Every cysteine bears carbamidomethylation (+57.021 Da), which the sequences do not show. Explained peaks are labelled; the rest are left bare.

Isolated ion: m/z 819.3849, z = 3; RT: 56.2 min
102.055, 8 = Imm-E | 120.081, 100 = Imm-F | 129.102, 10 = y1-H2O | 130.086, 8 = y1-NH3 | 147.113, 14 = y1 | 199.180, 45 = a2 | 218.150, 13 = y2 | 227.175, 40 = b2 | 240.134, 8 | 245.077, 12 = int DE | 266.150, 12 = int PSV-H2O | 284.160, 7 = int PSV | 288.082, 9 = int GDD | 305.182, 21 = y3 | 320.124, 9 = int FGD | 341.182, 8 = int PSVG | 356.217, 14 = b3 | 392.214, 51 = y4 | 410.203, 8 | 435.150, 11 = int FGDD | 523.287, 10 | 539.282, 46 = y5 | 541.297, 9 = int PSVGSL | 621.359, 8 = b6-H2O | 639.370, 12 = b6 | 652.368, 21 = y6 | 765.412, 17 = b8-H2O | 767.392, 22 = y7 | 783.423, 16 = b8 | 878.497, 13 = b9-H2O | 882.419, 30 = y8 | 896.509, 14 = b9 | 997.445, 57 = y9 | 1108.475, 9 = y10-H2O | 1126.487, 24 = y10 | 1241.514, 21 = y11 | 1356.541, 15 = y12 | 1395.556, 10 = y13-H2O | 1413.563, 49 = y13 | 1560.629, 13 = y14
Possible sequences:
  LLEPSVGSLFGDDEDDDLFSSAK | 99%
Calculated mass: 2455.1278 Da; Bond coverage: 18 of 22; Observed mass: 2455.133 Da; Order not shown by the fragments: P4-V6, G7-S8

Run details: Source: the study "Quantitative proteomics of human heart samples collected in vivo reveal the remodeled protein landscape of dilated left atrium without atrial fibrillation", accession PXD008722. The sample under study is from Homo sapiens. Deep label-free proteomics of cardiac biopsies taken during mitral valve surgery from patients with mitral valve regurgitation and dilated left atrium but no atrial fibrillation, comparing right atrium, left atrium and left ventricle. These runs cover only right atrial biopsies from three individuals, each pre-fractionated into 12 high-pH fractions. The sample: material: right atrium biopsy; clinical group: mitral valve regurgitation; fraction: 11. Protein digestion was performed with trypsin. Data were collected with HCD fragmentation on Q Exactive.